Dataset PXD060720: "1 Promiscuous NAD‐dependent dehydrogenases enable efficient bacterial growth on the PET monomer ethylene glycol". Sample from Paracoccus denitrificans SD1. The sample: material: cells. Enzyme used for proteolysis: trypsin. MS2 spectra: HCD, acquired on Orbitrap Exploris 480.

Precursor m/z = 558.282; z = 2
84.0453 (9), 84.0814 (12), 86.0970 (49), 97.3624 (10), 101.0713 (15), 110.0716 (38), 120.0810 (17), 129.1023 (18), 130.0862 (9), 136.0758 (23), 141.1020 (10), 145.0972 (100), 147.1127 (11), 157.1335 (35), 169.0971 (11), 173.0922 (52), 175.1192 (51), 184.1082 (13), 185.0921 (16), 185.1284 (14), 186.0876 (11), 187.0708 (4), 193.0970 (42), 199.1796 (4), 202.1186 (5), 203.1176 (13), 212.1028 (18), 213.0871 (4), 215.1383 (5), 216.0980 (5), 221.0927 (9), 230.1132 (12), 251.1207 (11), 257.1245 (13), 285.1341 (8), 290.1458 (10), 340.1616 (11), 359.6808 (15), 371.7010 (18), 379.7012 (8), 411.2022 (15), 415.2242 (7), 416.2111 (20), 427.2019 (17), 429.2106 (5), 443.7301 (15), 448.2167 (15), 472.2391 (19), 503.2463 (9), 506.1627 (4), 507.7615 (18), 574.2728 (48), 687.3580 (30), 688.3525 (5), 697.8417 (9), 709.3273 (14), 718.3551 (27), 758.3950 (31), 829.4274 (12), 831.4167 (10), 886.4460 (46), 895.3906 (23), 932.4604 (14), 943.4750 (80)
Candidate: TAGGAAIFHDR (confidence 99%)
Elemental formula: C48H74N16O15 | Monoisotopic mass: 1114.5520 Da | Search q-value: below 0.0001
Ions assigned: 145.0972 -> a2, 943.4750 -> y9, 173.0922 -> b2, 175.1192 -> y1, 86.0970 -> immonium L/I, 574.2728 -> y4, 886.4460 -> y8, 110.0716 -> immonium H, 157.1335 -> int(AI-28), 758.3950 -> y6, 687.3580 -> y5, 472.2391 -> y9^2, 212.1028 -> b3-18, 507.7615 -> y10^2, 120.0810 -> immonium F, 427.2019 -> y3, 443.7301 -> y8^2, 411.2022 -> b6-18, 185.1284 -> int(AI), 257.1245 -> int(AGGA), 230.1132 -> b3, 829.4274 -> y7, 186.0876 -> int(AGG), 340.1616 -> b5-18, 290.1458 -> y2, 379.7012 -> y6^2, 285.1341 -> int(FH), 415.2242 -> y7^2, 202.1186 -> a3, 429.2106 -> b6